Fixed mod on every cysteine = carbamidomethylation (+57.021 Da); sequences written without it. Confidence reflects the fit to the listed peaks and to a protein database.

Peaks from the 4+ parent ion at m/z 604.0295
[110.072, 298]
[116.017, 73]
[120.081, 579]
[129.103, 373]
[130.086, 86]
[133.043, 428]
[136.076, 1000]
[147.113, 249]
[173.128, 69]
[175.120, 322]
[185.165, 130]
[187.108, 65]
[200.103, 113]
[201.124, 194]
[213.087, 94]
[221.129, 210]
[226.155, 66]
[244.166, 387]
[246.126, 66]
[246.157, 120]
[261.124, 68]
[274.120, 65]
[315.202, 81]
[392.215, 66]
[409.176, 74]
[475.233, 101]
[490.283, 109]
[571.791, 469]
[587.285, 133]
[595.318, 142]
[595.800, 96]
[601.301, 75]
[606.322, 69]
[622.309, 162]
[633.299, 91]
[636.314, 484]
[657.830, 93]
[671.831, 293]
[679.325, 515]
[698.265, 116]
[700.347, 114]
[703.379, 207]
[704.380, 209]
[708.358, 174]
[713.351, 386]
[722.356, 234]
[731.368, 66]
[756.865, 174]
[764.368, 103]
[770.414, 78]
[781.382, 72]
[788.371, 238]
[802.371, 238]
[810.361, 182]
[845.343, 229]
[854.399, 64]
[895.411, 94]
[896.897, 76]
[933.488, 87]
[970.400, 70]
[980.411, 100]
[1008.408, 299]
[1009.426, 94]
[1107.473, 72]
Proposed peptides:
1) NRIENRFPDEATCMGFCAPK [99%]
Theoretical neutral mass: 2412.0773 Da
Backbone bonds with an ion: 12 of 19
From protein: Tissue factor pathway inhibitor 2 (TFPI2, P48307)
Position in protein: 133-152
Organism: Homo sapiens
Observed mass: 2412.089 Da
What each peak is:
120.081: immonium F
129.103: y1-18
130.086: y1-17
133.043: immonium C(cam)
147.113: y1
226.155: y2-18
244.166: y2
315.202: y3
392.215: b6^2+
475.233: y4
571.791: b9^2+
622.309: y5
636.314: b10^2+
671.831: b11^2+
679.325: y6
713.351: b12-18^2+
722.356: b12^2+
802.371: b13^2+
810.361: y7
970.400: y8

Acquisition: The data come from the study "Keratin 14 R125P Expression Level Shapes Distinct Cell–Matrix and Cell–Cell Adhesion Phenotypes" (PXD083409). Sample source (organism): Homo sapiens. Cells grown 72 h, crosslinked with DTBP, lysed in RIPA, cell bodies washed off, adhesion complexes scraped, acetone-precipitated, in-gel trypsin digested; nanoLC-MS/MS (UltiMate 3000, Q Exactive HF, 60 min gradient), Mascot/Scaffold spectral counting. Sample conditions: material: integrin adhesion complexes from keratinocytes; time: 72 h culture; extract: DTBP-crosslinked integrin adhesion complex isolation, in-gel trypsin digestion. Enzyme: trypsin. Spectra were acquired on Q Exactive HF.